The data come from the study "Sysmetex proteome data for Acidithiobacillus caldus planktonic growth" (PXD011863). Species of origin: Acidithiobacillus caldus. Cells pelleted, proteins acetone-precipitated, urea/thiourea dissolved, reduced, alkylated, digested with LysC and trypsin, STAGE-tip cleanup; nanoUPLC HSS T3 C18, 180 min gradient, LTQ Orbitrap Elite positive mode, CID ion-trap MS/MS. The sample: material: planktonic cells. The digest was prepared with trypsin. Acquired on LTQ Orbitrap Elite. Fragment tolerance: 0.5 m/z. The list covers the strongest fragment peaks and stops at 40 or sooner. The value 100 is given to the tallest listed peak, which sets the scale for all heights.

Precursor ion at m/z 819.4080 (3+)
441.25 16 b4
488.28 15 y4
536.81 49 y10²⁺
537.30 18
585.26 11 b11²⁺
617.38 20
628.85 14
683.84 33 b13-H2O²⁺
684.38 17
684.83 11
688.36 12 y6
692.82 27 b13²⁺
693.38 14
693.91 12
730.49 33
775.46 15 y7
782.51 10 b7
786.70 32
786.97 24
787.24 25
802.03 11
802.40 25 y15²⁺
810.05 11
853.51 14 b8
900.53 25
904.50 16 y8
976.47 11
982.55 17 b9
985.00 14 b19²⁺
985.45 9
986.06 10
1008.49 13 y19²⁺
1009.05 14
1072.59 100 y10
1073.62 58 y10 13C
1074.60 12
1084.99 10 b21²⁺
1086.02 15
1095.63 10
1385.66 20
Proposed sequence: NRGLPIMAEGESEPAESTVAELR (very high, 99%)
Mods: none
Chemical formula: C102H170N30O38S
Monoisotopic mass: 2455.2013 Da
Precursor mass error: +0.4 ppm
Matched intensity: 55%
Bond coverage: 11 of 22
From protein: DNA-directed RNA polymerase subunit beta' (rpoC, A0A1E7YXM4)
Position in protein: 1360-1382
Observed mass: 2455.202 Da